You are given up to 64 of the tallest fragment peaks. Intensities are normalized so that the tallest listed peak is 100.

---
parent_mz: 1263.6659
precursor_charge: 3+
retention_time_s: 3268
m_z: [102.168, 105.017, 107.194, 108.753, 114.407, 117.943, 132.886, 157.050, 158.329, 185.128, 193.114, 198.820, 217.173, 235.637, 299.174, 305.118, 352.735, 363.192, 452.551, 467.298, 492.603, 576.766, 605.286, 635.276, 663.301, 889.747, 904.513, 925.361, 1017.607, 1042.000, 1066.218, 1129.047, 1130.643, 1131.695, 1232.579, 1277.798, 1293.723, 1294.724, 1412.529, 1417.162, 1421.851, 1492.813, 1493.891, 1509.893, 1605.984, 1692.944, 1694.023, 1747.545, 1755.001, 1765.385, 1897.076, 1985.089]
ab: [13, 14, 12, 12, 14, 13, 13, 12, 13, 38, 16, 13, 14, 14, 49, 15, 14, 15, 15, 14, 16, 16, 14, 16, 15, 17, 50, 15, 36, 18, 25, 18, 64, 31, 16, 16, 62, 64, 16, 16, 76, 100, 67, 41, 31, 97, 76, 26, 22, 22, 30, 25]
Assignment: IANPVEGSSGRQVTITGSAASISLAQYLINARLSSEK
Probability: 0.60
What each peak is: b2 (185.128) | b3 (299.174) | y3 (363.192) | y10 (1130.643) | y11 (1293.723) | y11 13C (1294.724) | y13 (1492.813) | y15 (1692.944)

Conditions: Taxon: Homo sapiens. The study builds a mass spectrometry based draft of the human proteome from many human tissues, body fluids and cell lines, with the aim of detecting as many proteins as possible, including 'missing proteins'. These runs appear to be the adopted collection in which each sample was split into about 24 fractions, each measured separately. Protein extracts digested with trypsin, each sample separated into about 24 fractions, analysed by nanoLC-MS/MS on LTQ Orbitrap Velos or LTQ Orbitrap Elite. The sample was digested using trypsin. Ions fragmented via HCD.